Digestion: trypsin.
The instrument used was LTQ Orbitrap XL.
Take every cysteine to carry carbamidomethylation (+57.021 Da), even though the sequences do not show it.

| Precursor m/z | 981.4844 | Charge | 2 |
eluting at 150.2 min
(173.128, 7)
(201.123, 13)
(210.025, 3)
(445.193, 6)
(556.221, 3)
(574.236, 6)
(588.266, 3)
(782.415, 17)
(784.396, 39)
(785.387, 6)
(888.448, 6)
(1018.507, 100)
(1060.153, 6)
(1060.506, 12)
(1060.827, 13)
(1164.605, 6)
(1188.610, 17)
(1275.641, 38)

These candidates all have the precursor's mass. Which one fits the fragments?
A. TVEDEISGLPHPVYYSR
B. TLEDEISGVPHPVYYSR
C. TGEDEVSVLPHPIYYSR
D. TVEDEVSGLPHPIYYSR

(A)

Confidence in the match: 99%
Assigned peaks: [(784.396, "y6"), (1018.507, "y8"), (1188.610, "y10"), (201.123, "b2"), (445.193, "b4"), (574.236, "b5"), (556.221, "b5-H2O"), (173.128, "a2")]